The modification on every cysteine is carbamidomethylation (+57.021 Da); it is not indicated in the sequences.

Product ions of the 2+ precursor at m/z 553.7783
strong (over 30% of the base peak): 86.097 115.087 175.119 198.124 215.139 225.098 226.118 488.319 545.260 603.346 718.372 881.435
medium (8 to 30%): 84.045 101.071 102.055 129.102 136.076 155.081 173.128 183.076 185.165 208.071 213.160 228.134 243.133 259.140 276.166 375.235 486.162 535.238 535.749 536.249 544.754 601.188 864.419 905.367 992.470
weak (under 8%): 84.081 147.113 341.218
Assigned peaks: y1 = 175.119 | y2 = 276.166 | y3 = 375.235 | y4 = 488.319 | y5 = 603.346 | y6 = 718.372 | y7 = 881.435 | b2 = 226.118 | y2-NH3 = 259.140 | y8-NH3 = 992.470 | a2 = 198.124 | p-NH3^2 = 545.260 | internal IV-CO = 185.165 | internal IV = 213.160 | Q-NH3 immonium = 84.045 | L/I immonium = 86.097 | Q immonium = 101.071 | Y immonium = 136.076
Top hit: [Delta:H(2)C(2)]-AQYDDIVTR
Confidence in the match: fairly confident, 90%
Modified residues: an acetaldehyde adduct on the N-terminus; Precursor mass error: +1.5 ppm; Matched intensity: 61%; Backbone bonds with an ion: 7 of 8; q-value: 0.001; Order not shown by the fragments: A1-Q2

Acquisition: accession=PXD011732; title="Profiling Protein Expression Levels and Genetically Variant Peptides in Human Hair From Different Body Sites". The specimen is from Homo sapiens. Proteins were cut into peptides with trypsin. Spectra from Q Exactive, fragmentation method HCD.